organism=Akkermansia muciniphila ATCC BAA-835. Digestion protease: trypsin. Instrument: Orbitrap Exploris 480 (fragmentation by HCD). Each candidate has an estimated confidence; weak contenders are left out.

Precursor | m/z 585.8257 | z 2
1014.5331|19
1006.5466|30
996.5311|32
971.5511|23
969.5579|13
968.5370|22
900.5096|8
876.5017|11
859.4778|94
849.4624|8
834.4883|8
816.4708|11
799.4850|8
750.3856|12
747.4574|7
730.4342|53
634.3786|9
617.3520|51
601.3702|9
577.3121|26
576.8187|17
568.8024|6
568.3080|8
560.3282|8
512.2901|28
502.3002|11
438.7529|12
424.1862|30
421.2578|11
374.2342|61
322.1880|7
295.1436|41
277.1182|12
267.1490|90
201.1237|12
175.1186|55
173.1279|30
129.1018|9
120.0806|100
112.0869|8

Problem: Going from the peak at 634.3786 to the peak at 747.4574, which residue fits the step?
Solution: A gap of 113.0788 fits leucine or isoleucine (L/I), residue mass 113.0841.

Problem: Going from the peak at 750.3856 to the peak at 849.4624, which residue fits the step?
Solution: The peaks are 99.0768 apart, matching valine (V) with residue mass 99.0684.

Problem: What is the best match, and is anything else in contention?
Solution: FFELGRVFR, probability 99%

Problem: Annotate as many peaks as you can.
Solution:
175.1186  y1
322.1880  y2
421.2578  y3
634.3786  y5
747.4574  y6
374.2342  y6++
876.5017  y7
438.7529  y7++
512.2901  y8++
295.1436  b2
424.1862  b3
750.3856  b6
849.4624  b7
996.5311  b8
560.3282  y4-NH3
617.3520  y5-NH3
730.4342  y6-NH3
859.4778  y7-NH3
1006.5466  y8-NH3
267.1490  a2
968.5370  a8
576.8187  parent-H2O++
577.3121  parent-NH3++
277.1182  internal FE
112.0869  R-NH3 immonium
120.0806  F immonium
Probably co-isolated: SIADALVGLGQK, charge 2, m/z 586.34; its peaks: b2 201.1237, y5 502.3002, y6 601.3702, y9 900.5096, y10 971.5511